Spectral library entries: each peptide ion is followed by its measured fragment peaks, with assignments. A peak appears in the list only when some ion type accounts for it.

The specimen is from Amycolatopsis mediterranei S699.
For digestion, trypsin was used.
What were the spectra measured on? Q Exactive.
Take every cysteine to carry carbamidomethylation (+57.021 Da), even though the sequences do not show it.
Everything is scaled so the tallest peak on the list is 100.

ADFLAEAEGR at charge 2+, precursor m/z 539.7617
84.0449 <1> "Imm-E-H2O" | 86.0968 <24> "Imm-L/I" |
102.0554 <3> "Imm-E" | 120.0807 <100> "Imm-F" |
157.1333 <1> "internal LA-CO" | 158.0922 <6> "y1-NH3" |
159.0759 <4> "a2" | 173.0921 <1> "internal AE-CO" |
175.1186 <8> "y1" | 185.1292 <1> "internal LA" |
187.0709 <9> "b2" | 201.0875 <3> "internal AE" |
215.1130 <1> "y2-NH3" | 232.1396 <12> "y2" |
233.1646 <26> "internal FL-CO" | 235.1083 <3> "internal DF-CO" |
261.1595 <9> "internal FL" | 263.1035 <4> "internal DF" |
306.1433 <3> "a3" | 332.1967 <1> "internal FLA" |
334.1386 <25> "b3" | 361.1833 <5> "y3" |
376.1860 <3> "internal DFL" | 432.2188 <19> "y4" |
447.2242 <4> "b4" | 543.2491 <3> "y5-H2O" |
561.2615 <30> "y5" | 614.2823 <1> "y6-H2O" |
632.2984 <83> "y6" | 745.3816 <24> "y7" |
892.4525 <6> "y8"
How sure: 99%

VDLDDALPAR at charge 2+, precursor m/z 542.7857
86.0969 <100> "Imm-L/I" | 169.0968 <8> "internal PA" |
175.1191 <27> "y1" | 187.1079 <9> "a2" |
215.1024 <36> "b2" | 300.1552 <9> "internal DAL" |
343.2076 <26> "y3" | 456.2964 <7> "y4" |
527.3320 <31> "y5" | 642.3553 <27> "y6" |
757.3827 <43> "y7" | 870.4622 <26> "y8" |
985.4990 <11> "y9"
How sure: 99%

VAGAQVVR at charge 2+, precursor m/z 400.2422
72.0813 <100> "Imm-V" | 84.0449 <2> "Imm-Q-NH3" |
101.0710 <6> "Imm-Q" | 129.0658 <4> "internal AG" |
143.1177 <39> "a2" | 158.0918 <2> "y1-NH3" |
171.1125 <23> "b2" | 175.1188 <14> "y1" |
200.1032 <3> "internal AQ" | 228.1337 <7> "b3" |
257.1241 <3> "internal GAQ" | 274.1866 <4> "y2" |
356.1950 <2> "internal GAQV" | 373.2566 <6> "y3" |
427.2288 <1> "b5" | 501.3146 <10> "y4" |
572.3536 <4> "y5" | 629.3721 <41> "y6" |
700.4102 <15> "y7"
How sure: 99%

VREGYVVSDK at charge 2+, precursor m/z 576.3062
84.0811 <59> "Imm-K-NH3" | 88.0392 <2> "Imm-D" |
101.1077 <4> "Imm-K" | 129.1019 <86> "y1-H2O" |
130.0861 <53> "y1-NH3" | 147.1124 <100> "y1" |
199.1426 <3> "internal VV" | 203.0665 <8> "internal SD" |
239.1497 <17> "b2-NH3" | 244.1289 <11> "y2-H2O" |
245.1107 <4> "y2-NH3" | 256.1771 <7> "b2" |
262.1391 <52> "y2" | 302.1344 <2> "internal VSD" |
331.1608 <15> "y3-H2O" | 349.1704 <86> "y3" |
385.2184 <3> "b3" | 442.2419 <3> "b4" |
448.2392 <23> "y4" | 547.3063 <3> "y5" |
567.3010 <19> "precursor-H2O 2+" | 605.3022 <35> "b5" |
676.3767 <33> "a6" | 687.3475 <6> "b6-NH3" |
704.3719 <98> "b6" | 767.3940 <3> "y7" |
775.4437 <45> "a7" | 803.4387 <67> "b7" |
862.4820 <12> "a8" | 872.4548 <6> "b8-H2O" |
890.4682 <25> "b8" | 896.4286 <9> "y8" |
1005.4965 <62> "b9"
How sure: 99%

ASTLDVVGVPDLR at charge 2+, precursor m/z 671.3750
141.0664 <2> "b2-H2O" | 159.0773 <4> "b2" |
169.1329 <3> "internal VP-CO" | 175.1187 <19> "y1" |
187.1086 <3> "internal DV-CO" | 187.1442 <13> "internal TL-CO" |
197.1286 <9> "internal VP" | 215.1018 <3> "internal DV" |
215.1393 <8> "internal TL" | 229.1181 <3> "internal LD" |
242.1136 <40> "b3-H2O" | 260.1227 <4> "b3" |
271.1750 <3> "y2-NH3" | 288.2023 <100> "y2" |
312.1551 <9> "internal VPD" | 314.1694 <4> "internal DVV" |
328.1884 <2> "internal LDV" | 330.1668 <16> "internal TLD" |
355.1976 <8> "b4-H2O" | 417.1978 <4> "internal STLD" |
470.2224 <4> "b5-H2O" | 483.2539 <14> "y4-NH3" |
488.2342 <10> "b5" | 500.2829 <41> "y4" |
569.2935 <8> "b6-H2O" | 587.3021 <8> "b6" |
599.3461 <14> "y5" | 656.3726 <97> "y6" |
662.3688 <9> "precursor-H2O 2+" | 755.4404 <89> "y7" |
854.5098 <36> "y8" | 969.5357 <58> "y9"
How sure: 99%